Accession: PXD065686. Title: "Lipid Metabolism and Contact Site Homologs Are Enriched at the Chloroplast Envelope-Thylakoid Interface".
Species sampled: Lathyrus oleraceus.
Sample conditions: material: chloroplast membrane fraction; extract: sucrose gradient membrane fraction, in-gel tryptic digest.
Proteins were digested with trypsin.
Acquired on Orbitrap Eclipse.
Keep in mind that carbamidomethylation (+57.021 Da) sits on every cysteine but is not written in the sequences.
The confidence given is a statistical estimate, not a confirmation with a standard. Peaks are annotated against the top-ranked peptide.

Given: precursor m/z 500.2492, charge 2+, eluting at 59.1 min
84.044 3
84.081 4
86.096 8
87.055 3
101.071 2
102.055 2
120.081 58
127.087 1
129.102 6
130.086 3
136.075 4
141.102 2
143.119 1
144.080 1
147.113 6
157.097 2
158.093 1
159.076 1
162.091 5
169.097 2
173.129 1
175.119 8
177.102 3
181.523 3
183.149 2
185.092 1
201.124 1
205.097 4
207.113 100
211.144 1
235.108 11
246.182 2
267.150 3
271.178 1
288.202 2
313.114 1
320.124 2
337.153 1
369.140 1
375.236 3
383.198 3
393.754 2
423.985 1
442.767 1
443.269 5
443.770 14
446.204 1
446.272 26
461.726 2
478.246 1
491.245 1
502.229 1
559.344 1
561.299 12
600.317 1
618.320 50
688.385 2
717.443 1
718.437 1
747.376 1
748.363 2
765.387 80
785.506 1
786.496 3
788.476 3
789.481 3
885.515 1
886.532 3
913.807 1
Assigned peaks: y1 +R (175.12); y2 +I (288.20); y3 +S (375.24); y4 +A (446.27); y5 +D (561.30); y6 +G (618.32); y7 +F (765.39); y7^2 (383.20); b2 +SF (235.11); y1-NH3 (158.09); y2-NH3 (271.18); y7-H2O (747.38); y7-NH3 (748.36); a2 (207.11); precursor-H2O^2 (491.25); int AS (159.08); int SI-CO (173.13); int FG-CO (177.10); int SI (201.12); int FG (205.10); int FGD (320.12); imm L/I (86.10); imm F (120.08)
Proposed sequence: SFFGDASIR (confidence 0.99)
Formula: C45H66N12O14 | Monoisotopic mass: 998.4821 Da | Bonds covered: 7 of 8 | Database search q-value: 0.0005